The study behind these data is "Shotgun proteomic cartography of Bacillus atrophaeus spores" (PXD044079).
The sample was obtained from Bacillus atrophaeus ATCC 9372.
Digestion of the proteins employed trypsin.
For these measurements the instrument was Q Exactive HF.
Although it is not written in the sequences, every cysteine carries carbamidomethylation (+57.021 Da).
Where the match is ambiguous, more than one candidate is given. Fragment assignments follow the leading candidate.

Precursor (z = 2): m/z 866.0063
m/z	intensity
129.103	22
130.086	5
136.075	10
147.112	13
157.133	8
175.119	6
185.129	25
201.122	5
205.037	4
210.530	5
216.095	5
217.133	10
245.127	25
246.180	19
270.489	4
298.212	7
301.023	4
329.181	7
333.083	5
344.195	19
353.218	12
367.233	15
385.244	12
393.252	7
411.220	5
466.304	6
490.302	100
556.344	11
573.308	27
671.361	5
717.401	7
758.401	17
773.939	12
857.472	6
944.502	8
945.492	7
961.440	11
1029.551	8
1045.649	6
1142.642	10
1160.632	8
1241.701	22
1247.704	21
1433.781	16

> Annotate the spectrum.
{"129.103": "y1-H2O", "130.086": "y1-NH3", "147.112": "y1", "157.133": "a2", "185.129": "b2", "201.122": "int IS", "217.133": "int PF-CO", "245.127": "int PF", "246.180": "y2", "298.212": "b3", "329.181": "int TNL", "344.195": "int VPF", "367.233": "b4-H2O", "385.244": "b4", "393.252": "y3", "466.304": "b5-H2O", "490.302": "y4", "717.401": "y13^2", "773.939": "y14^2", "1029.551": "b10", "1045.649": "y9", "1142.642": "b11", "1241.701": "b12", "1247.704": "y11", "1433.781": "y13"}

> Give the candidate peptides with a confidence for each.
ALISVSDKTNLVPFVK - 99%

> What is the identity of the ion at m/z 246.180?
Peak m/z 246.180 -> y2: the last 2 residues (VK), charge 1+.

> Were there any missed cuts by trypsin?
Missed after K8; count 1.